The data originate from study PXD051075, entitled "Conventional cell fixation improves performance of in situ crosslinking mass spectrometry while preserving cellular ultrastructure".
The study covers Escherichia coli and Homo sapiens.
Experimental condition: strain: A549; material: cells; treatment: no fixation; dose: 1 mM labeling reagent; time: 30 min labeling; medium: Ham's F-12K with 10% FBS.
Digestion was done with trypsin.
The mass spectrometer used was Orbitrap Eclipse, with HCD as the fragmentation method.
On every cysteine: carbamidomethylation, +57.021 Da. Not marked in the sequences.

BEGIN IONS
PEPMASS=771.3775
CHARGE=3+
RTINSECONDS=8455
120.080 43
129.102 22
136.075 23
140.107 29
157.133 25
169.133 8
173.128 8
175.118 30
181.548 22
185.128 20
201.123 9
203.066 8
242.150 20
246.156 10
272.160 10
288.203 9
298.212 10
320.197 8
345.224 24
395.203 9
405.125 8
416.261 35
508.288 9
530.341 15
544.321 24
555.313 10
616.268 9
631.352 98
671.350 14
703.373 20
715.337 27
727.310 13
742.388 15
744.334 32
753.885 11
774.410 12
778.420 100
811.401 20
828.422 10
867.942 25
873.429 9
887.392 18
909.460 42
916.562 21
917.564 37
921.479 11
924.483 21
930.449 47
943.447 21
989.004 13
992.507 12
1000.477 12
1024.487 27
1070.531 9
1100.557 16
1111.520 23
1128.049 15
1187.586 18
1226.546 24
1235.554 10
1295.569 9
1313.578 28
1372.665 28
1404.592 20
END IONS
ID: K[Propionyl]AADMGNPVGQSGLGMAYLYGR
Probability correct: 0.60
Also possible: [Propionyl]-KAADMGNPVGQSGLGMAYLYGR (0.25); anything else (0.15)
These differ only in where the modification sits.
Source protein: Protein sel-1 homolog 1 (SEL1L, Q9UBV2) | Neutral mass: 2311.111 Da
Marked peaks for the leading candidate: y8 (930.449), b7 (744.334), y1 (175.118), y13 (1372.665), a1 (157.133), immonium Y (136.075), y11 (1187.586), y10 (1100.557), y6 (742.388), y5 (671.350), b7-NH3 (727.310), y3 (395.203), y7 (873.429), y4 (508.288)